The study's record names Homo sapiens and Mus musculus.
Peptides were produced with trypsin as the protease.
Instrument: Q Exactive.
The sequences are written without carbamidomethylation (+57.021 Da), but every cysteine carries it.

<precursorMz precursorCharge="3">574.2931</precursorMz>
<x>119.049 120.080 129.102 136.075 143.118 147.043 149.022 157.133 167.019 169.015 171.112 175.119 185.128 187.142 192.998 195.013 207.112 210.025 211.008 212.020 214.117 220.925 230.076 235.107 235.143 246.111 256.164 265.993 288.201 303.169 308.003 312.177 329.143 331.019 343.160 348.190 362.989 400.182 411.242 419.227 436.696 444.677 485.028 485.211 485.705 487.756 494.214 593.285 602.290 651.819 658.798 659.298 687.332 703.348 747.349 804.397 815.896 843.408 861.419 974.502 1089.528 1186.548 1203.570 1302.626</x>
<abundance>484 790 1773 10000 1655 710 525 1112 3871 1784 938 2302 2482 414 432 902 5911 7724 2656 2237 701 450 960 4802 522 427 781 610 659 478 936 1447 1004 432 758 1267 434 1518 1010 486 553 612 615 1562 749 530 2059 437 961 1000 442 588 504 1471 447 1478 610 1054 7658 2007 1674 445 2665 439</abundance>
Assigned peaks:
mz,ion
136.08,Y immonium
143.12,internal AV-28
157.13,internal AI-28
171.11,internal AV
175.12,y1
185.13,internal AI
207.11,a2
214.12,internal VN
230.08,internal ND
235.11,b2
256.16,internal AIA
312.18,y2
329.14,internal VND
343.16,internal NDL
348.19,b3
400.18,internal AVND
411.24,y3
419.23,b4
487.76,y8^2
593.29,y10-18^2
602.29,y10^2
651.82,y11^2
703.35,y5
804.40,y6
861.42,y7
974.50,y8
1089.53,y9
1186.55,y10-17
1203.57,y10
1302.63,y11
Likeliest peptide: YAIAVNDLGTEYVHR
Probability correct: 99%
PTMs: none | Molecular formula: C77H117N21O24 | Measured neutral mass: 1719.857 Da